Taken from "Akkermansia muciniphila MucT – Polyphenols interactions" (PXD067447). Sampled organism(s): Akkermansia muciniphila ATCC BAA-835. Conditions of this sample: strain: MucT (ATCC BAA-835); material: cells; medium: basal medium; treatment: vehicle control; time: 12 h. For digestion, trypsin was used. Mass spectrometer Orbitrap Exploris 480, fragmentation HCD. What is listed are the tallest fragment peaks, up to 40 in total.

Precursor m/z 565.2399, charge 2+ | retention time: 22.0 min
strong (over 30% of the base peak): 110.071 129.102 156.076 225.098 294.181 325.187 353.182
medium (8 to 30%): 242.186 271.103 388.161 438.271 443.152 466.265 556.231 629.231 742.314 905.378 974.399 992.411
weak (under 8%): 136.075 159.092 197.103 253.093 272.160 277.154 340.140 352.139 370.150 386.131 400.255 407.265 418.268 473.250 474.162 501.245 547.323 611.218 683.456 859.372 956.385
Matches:
1. HSYLWGDDH	firm
Molecular formula: C51H64N14O16; Calculated monoisotopic mass: 1128.4625 Da; Intensity explained: 56%; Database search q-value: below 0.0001; Protein: Uncharacterized protein (Amuc_0743, B2UQ44); Protein's organism: Akkermansia muciniphila; Precursor neutral mass: 1128.465 Da; Order not shown by the fragments: none
Fragment assignments: 110.071 is Imm-H | 136.075 is Imm-Y | 156.076 is y1 | 159.092 is Imm-W | 197.103 is a2 | 225.098 is b2 | 253.093 is y2-H2O | 271.103 is y2 | 277.154 is internal-YL | 370.150 is b3-H2O | 386.131 is y3 | 388.161 is b3 | 443.152 is y4 | 473.250 is a4 | 474.162 is internal-WGDD | 501.245 is b4 | 556.231 is parent-H2O++ | 611.218 is y5-H2O | 629.231 is y5 | 742.314 is y6 | 859.372 is b7 | 905.378 is y7 | 956.385 is b8-H2O | 974.399 is b8 | 992.411 is y8